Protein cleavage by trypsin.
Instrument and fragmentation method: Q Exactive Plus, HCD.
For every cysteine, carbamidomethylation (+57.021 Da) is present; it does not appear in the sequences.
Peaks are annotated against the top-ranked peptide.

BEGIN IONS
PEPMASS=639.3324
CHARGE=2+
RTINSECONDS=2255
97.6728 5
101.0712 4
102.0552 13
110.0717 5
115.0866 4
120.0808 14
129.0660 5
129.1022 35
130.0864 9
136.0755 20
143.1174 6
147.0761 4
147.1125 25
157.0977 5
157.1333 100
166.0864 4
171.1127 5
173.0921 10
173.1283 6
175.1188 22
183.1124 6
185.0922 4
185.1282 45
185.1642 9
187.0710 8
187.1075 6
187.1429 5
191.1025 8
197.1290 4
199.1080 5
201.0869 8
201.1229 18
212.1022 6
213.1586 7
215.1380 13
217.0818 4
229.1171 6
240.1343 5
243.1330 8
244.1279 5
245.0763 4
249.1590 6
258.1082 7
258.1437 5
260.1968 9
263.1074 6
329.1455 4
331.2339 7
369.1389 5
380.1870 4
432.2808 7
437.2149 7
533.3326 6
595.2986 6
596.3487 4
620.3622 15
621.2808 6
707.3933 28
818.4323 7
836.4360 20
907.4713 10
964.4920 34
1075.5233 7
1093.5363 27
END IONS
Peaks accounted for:
147.1125  y1 +K
260.1968  y2 +L
331.2339  y3 +A
432.2808  y4 +T
533.3326  y5 +T
620.3622  y6 +S
707.3933  y7 +S
836.4360  y8 +E
907.4713  y9 +A
964.4920  y10 +G
1093.5363  y11 +E
185.1282  b2 +AI
129.1022  y1-18
130.0864  y1-17
818.4323  y8-18
1075.5233  y11-18
595.2986  y12-17^2
157.1333  a2
101.0712  internal GA-28
129.0660  internal GA
173.0921  internal TA
187.0710  internal EG
201.0869  internal AE
215.1380  internal IE-28
217.0818  internal ES
243.1330  internal IE
258.1082  internal EGA
102.0552  immonium E
Call: AIEGAESSTTALK
Certainty: almost certain, 99%
Mods: none; Formula: C53H92N14O22; Matched intensity: 66%; Backbone bonds with an ion: 11 of 12; Observed mass: 1276.650 Da; Termini: one end was not made by the enzyme